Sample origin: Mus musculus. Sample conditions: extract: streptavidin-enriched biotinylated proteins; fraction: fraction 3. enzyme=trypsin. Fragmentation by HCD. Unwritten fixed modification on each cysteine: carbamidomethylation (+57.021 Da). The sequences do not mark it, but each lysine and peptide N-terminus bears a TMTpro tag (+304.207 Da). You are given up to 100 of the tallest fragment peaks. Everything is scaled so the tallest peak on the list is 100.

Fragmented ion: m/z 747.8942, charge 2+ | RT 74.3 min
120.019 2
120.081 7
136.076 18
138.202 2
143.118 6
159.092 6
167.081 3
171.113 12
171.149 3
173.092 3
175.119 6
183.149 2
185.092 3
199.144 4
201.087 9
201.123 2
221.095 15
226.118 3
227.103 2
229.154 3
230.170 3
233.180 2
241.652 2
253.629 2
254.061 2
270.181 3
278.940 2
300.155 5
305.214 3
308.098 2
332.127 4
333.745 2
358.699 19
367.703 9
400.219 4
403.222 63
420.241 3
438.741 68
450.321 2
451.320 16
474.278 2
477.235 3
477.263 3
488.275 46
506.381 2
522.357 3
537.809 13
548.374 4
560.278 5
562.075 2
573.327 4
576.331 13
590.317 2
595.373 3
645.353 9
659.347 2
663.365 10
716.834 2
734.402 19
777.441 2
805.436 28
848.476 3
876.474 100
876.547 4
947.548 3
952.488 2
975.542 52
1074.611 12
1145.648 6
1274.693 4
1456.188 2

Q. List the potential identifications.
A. DGVSAAAVVAEMA (99%)

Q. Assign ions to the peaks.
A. 876.474 -> b(7)+ | 975.542 -> b(8)+ | 805.436 -> b(6)+ | 734.402 -> b(5)+ | 221.095 -> y(2)+ | 576.331 -> b(3)+ | 1074.611 -> b(9)+ | 663.365 -> b(4)+ | 645.353 -> b(4)-H2O+ | 1145.648 -> b(10)+ | 300.155 -> int(VAE) | 332.127 -> y(3)-H2O+ | 1274.693 -> b(11)+ | 270.181 -> int(AVV) | 477.263 -> b(2)+ | 420.241 -> b(1)+ | 848.476 -> a(7)+ | 947.548 -> a(8)+ | 305.214 -> cleaved tag | 777.441 -> a(6)+

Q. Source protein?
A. Glucose 1,6-bisphosphate synthase (Pgm2l1, Q8CAA7), residues 448 to 460.

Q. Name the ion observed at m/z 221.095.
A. The peak at m/z 221.095 belongs to y(2)+, i.e. the last 2 residues (MA), charge 1+.

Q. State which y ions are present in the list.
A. y2.